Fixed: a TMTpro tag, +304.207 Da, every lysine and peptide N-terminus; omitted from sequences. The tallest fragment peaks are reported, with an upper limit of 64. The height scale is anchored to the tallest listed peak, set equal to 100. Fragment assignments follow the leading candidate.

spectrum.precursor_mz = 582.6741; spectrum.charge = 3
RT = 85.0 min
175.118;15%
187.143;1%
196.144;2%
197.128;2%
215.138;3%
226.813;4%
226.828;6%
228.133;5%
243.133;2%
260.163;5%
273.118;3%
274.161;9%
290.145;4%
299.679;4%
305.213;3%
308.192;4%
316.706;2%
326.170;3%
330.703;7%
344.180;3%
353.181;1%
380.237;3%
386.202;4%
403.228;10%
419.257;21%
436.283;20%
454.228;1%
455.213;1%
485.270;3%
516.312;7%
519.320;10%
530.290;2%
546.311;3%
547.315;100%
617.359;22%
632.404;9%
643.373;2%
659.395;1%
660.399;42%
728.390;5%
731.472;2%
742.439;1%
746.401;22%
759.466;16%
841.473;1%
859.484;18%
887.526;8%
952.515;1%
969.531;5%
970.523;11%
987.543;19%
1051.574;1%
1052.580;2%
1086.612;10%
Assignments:
175.118  y1
187.143  internal TI-CO
197.128  internal TI-H2O
215.138  internal TI
228.133  internal VQ
243.133  internal LE
273.118  y2-NH3
290.145  y2
305.213  tag ion
326.170  internal LET-H2O
344.180  internal LET
386.202  y3-NH3
403.228  y3
419.257  b1
485.270  y8-H2O^2
516.312  y4
519.320  a2
530.290  b2-NH3
547.315  b2
617.359  y5
632.404  a3
643.373  b3-NH3
660.399  b3
728.390  y6-H2O
731.472  a4
742.439  b4-NH3
746.401  y6
759.466  b4
841.473  y7-H2O
859.484  y7
887.526  b5
969.531  y8-H2O
970.523  y8-NH3
987.543  y8
1086.612  y9
Match: NQIVQLETILDR (prob. 0.99)
Molecular formula: C70[13C]7H133N19[15N]2O24
Explained intensity: 84%
Cleavages seen: 11 of 11
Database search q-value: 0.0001
Precursor neutral mass: 1745.000 Da
Order taken from the database: none

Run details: Proteins were subjected to digestion with trypsin. Spectrometer: Orbitrap Fusion Lumos.